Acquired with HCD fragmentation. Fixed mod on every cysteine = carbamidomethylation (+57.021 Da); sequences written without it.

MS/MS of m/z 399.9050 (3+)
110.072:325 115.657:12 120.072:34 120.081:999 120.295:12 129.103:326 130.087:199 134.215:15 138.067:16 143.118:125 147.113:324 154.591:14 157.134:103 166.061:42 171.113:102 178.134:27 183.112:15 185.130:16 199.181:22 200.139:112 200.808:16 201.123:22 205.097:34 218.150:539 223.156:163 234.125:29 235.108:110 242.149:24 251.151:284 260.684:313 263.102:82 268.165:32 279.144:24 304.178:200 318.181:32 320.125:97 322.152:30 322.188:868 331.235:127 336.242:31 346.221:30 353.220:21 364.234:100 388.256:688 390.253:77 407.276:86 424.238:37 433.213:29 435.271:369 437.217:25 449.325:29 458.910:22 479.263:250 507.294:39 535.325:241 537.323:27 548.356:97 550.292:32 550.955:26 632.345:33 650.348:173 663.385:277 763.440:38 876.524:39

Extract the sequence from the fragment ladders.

For the precursor at m/z 399.9050 in charge state 3+, the neutral mass is 1196.693 Da.

Reading from the C-terminal end, the y series starts at water plus a proton (19.018):
y1 147.113: +128.095 = K
y2 218.150: +71.037 = A
y3 331.235: +113.085 = L/I
y4 388.256: +57.021 = G
y5 535.325: +147.069 = F
y6 650.348: +115.023 = D
y7 763.440: +113.092 = L/I
y8 876.524: +113.084 = L/I
MH+ minus the last y ion: 321.18 = an unresolved gap

Here is the b series, read from the N-terminus and starting from a proton (1.007):
b2 185.130: +184.123 = tentatively A + L/I, order unknown
b3 322.188: +137.058 = H
b4 435.271: +113.083 = L/I
b5 548.356: +113.085 = L/I
b6 663.385: +115.029 = D

Sequence with mass gaps: [gap 184.123]HLLDFGLAK. L stands for leucine or isoleucine, which have the same mass.

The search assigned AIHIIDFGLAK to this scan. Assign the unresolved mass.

184.123: AI, 184.121 by calculation
Peptide mass: 1196.692 Da (calculated).

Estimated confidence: high, 99%
Fragment assignments:
mz,ion
110.072,imm. H
120.081,imm. F
129.103,y1-H2O
130.087,y1-NH3
143.118,int GL-CO
147.113,y1
157.134,a2
171.113,int GL
185.130,b2
200.139,y2-H2O
201.123,y2-NH3
205.097,int FG
218.150,y2
223.156,int IH-CO
235.108,int DF-CO
242.149,int GLA
251.151,int IH
263.102,int DF
268.165,y5++
304.178,b3-H2O
318.181,int FGL
320.125,int DFG
322.188,b3
331.235,y3
364.234,int IHI
388.256,y4
407.276,a4
435.271,b4
479.263,int HIID
507.294,y9++
535.325,y5
548.356,b5
632.345,y6-H2O
650.348,y6
663.385,b6
763.440,y7
876.524,y8